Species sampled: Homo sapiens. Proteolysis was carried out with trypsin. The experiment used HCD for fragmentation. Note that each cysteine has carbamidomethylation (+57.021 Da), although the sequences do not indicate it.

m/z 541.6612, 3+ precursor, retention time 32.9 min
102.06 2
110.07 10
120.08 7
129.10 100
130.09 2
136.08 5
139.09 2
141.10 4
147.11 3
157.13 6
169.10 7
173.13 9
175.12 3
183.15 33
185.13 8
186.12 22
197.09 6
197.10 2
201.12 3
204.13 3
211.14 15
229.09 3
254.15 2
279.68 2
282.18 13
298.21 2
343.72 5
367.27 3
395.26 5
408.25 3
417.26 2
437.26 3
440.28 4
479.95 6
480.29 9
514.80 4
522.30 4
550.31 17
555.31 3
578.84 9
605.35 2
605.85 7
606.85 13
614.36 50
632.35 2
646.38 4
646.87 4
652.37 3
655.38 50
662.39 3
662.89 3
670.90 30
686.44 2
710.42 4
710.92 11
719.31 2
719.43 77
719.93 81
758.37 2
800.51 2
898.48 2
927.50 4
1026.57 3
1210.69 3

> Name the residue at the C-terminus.
K, that is, lysine.

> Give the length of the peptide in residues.
14 residues in total.

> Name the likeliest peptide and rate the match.
GKPLALVEEIRNRK
Est. probability: 0.99

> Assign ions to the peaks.
147.11	y1 +K
417.26	y3 +NR
686.44	y5 +IR
343.72	y5(2+)
408.25	y6(2+) +E
522.30	y8(2+) +VE
578.84	y9(2+) +L
614.36	y10(2+) +A
670.90	y11(2+) +L
719.43	y12(2+) +P
479.95	y12(3+)
186.12	b2 +GK
129.10	y1-H2O
130.09	y1-NH3
927.50	y7-NH3
1026.57	y8-NH3
1210.69	y10-NH3
605.35	y10-H2O(2+)
605.85	y10-NH3(2+)
662.39	y11-NH3(2+)
710.42	y12-H2O(2+)
710.92	y12-NH3(2+)
169.10	b2-NH3
282.18	b6-NH3(2+)
652.37	b12-NH3(2+)
298.21	internal LAL
395.26	internal PLAL
102.06	imm(E)
480.29	y12(3+) iso1
662.89	y11-NH3(2+) iso1
719.93	y12(2+) iso1